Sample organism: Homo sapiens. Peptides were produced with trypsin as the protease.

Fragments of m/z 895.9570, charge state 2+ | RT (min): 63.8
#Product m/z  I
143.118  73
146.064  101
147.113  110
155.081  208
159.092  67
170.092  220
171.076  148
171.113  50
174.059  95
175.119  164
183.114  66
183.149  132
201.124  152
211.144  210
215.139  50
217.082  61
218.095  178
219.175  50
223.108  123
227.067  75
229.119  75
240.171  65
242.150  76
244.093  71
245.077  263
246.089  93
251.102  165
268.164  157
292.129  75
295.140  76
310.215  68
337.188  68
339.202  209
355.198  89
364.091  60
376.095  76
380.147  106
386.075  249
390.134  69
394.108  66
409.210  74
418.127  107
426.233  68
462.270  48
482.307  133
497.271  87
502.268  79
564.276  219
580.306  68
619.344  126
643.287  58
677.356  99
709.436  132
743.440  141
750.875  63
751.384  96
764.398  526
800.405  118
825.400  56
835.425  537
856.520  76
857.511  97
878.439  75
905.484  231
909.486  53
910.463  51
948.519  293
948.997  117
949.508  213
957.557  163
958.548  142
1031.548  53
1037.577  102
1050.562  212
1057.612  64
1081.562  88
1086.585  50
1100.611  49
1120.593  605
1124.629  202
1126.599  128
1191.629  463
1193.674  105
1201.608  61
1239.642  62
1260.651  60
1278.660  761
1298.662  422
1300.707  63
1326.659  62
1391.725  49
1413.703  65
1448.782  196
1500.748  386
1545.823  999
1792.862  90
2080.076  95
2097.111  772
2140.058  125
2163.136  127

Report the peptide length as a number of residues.
It has 19 residues.

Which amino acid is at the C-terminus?
R, that is, arginine.

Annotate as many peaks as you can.
175.12 y1 | 218.10 a2 | 246.09 b2 | 268.16 internal PGL | 355.20 internal PGLS | 409.21 y9-H2O^2 | 426.23 internal PGLSA | 497.27 internal PGLSAA | 564.28 y6 | 677.36 y7 | 764.40 y8 | 825.40 b9-H2O | 835.43 y9 | 948.52 y10 | 1031.55 y11-H2O | 1120.59 y12 | 1191.63 y13 | 1260.65 y14-H2O | 1278.66 y14 | 1448.78 y16 | 1545.82 y17

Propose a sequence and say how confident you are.
NMPGLSAATLASLGGTSSR
Confidence: 99%
Close rivals: none

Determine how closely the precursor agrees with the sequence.
We calculate m/z 895.9569, so the error is +0.1 ppm.

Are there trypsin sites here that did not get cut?
No missed sites.

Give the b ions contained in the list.
b2.

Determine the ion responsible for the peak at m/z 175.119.
The annotation at m/z 175.119 is y1, which stands for the last residue (R), charge 1+.